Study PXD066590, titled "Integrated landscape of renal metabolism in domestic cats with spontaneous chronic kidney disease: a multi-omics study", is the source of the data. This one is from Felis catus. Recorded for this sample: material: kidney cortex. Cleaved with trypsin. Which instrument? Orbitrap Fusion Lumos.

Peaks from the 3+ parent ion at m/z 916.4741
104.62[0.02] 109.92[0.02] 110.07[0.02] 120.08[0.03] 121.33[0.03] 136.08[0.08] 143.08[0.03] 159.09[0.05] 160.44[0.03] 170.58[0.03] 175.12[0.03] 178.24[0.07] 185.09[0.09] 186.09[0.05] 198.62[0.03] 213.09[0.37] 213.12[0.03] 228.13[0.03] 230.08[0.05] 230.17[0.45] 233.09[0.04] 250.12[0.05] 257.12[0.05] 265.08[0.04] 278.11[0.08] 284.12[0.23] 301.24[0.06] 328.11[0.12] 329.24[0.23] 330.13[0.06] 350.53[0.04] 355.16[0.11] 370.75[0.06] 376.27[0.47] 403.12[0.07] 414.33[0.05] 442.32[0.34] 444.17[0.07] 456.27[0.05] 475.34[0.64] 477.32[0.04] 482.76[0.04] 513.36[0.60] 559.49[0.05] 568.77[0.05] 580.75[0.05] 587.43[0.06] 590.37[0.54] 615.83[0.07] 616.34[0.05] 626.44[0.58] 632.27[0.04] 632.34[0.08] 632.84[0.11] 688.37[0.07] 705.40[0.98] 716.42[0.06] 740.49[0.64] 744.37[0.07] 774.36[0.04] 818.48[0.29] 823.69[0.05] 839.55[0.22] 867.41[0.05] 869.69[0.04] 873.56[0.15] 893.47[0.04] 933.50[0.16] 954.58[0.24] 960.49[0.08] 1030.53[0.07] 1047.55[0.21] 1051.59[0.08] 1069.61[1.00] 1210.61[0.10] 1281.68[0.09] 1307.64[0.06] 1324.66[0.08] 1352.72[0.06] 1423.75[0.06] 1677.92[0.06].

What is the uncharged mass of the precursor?
In daltons, 2746.400, from (m/z − 1.00728) × 3.

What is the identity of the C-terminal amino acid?
Lysine, K.

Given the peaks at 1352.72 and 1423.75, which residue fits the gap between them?
The difference is 71.03, which corresponds to alanine (A), residue mass 71.04.

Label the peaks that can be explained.
136.08 (imm(Y)); 143.08 (internal AA); 185.09 (internal DP-CO); 186.09 (internal AN); 213.09 (internal DP); 228.13 (internal IN); 230.08 (internal ND); 230.17 (whole tag); 250.12 (internal NY-CO); 257.12 (internal AAN); 278.11 (internal NY); 284.12 (internal PDA); 301.24 (a1); 328.11 (internal DDP); 329.24 (b1); 330.13 (internal VDD); 355.16 (internal PDAA); 376.27 (y1); 414.33 (a2); 442.32 (b2); 444.17 (internal NVDD); 475.34 (y2); 513.36 (b3); 590.37 (y3); 626.44 (b4); 632.27 (internal PDAANY); 688.37 (y4-NH3); 705.40 (y4); 740.49 (b5); 818.48 (y5); 839.55 (b6); 933.50 (y6); 954.58 (b7); 1030.53 (y7-NH3); 1047.55 (y7); 1051.59 (b8-H2O); 1069.61 (b8); 1210.61 (y8); 1281.68 (b10); 1324.66 (y9); 1352.72 (b11); 1423.75 (b12)

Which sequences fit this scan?
[TMT6plex]-VIAINVDDPDAANYNDIN[Deamidated]DVK[TMT6plex]
Confidence in the match: very strong

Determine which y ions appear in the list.
y1, y2, y3, y4, y5, y6, y7, y8 and y9.

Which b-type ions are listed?
b1, b2, b3, b4, b5, b6, b7, b8, b10, b11 and b12.